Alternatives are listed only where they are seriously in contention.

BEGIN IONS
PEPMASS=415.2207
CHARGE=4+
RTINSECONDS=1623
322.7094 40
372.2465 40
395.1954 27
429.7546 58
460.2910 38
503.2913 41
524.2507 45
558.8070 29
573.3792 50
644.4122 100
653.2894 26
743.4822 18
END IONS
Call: IHSGEEFDVALKNAK
Confidence: 99%
Modified residues: none; Elemental formula: C73H116N20O24; Calculated mass: 1656.8471 Da; Matched intensity: 95%; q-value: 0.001; Observed mass: 1656.854 Da; Order not fixed by the main ion series: I1-E5, K12-K15
Labelled peaks: 460.2910 -> y4, 573.3792 -> y5, 644.4122 -> y6, 322.7094 -> y6(2+), 743.4822 -> y7, 372.2465 -> y7(2+), 429.7546 -> y8(2+), 503.2913 -> y9(2+), 524.2507 -> b5, 653.2894 -> b6, 558.8070 -> y10-H2O(2+)

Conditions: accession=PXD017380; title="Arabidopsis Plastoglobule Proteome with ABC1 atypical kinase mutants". The sample was sourced from Arabidopsis thaliana. Sample details: strain: Col-0; time: 2.5 weeks growth; medium: soil, 16 hour photoperiod. The protease here was trypsin. Data acquired on Q Exactive.